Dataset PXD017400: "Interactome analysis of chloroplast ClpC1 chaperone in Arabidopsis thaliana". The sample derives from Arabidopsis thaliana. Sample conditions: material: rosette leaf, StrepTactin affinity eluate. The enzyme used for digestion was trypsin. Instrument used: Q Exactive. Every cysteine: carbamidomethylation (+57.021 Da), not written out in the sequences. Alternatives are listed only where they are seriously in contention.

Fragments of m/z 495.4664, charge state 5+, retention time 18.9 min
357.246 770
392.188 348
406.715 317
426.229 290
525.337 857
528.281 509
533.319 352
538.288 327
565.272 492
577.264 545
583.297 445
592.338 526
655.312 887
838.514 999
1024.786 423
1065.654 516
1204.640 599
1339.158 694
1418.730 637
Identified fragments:
m/z 357.25: y3
m/z 525.34: y5
m/z 838.51: y8
m/z 1065.65: y10
m/z 533.32: y10²⁺
m/z 577.26: b10²⁺
m/z 655.31: b12²⁺
Possible peptides:
#1 YTNTNLHGHDVGVVQANKPAPIK (confidence 0.90)
Modified residues: none
Theoretical neutral mass: 2472.2874 Da
Error: +3.3 ppm
Intensity explained: 47%
Bond coverage: 6 of 22
Observed mass: 2472.296 Da
Order not fixed by the main ion series: Y1-D10, V11-G12, V14-Q15, A16-K18, P19-A20, P21-K23